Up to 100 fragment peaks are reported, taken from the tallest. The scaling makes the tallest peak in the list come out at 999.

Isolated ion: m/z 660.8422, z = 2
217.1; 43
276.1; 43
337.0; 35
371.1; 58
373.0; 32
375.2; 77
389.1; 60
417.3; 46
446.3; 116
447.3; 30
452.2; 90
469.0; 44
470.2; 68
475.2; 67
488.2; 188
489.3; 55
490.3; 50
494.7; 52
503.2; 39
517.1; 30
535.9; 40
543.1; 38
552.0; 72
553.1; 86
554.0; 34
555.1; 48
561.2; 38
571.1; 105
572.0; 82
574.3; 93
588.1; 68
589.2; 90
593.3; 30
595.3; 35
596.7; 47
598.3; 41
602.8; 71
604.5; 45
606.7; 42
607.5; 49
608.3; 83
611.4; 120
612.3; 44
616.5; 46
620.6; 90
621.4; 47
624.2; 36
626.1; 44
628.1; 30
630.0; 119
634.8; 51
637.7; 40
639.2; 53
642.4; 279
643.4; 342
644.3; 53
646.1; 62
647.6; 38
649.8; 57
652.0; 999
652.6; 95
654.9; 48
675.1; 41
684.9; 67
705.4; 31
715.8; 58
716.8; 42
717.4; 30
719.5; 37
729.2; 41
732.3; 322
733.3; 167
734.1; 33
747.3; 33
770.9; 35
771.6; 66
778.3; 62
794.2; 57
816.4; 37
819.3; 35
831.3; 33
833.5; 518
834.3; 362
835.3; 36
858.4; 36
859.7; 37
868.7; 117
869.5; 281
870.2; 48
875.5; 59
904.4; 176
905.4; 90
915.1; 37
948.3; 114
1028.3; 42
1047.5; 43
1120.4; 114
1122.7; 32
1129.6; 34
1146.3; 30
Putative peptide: VTN(+0.98)TATGTQATVR
Match confidence: very strong, 98%
Other candidates: -
Monoisotopic mass: 1319.6681 Da | Order taken from the database: N3-T4, V12-R13
Annotated peaks: 375.2 y3+; 446.3 y4+; 574.3 y5+; 732.3 y7+; 833.5 y8+; 904.4 y9+; 1120.4 y11+; 611.4 y12++; 488.2 b5+; 589.2 b6+; 646.1 b7+; 747.3 b8+; 875.5 b9+; 1047.5 b11+; 470.2 b5-H2O+; 571.1 b6-H2O+; 729.2 b8-H2O+; 858.4 b9-NH3+; 1129.6 b12-NH3+; 389.1 a4+; 652.0 p-H2O++; 652.6 p-NH3++; 447.3 y4+ isotope; 489.3 b5+ isotope; 733.3 y7+ isotope; 905.4 y9+ isotope

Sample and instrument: Untargeted LC-MS runs of samples labelled Opuntia (prickly pear cactus), in two groups coded E and EndoR that were acquired on different occasions. Digested with trypsin. Fragmentation by CID. Fragment m/z values are accurate only to about 0.5.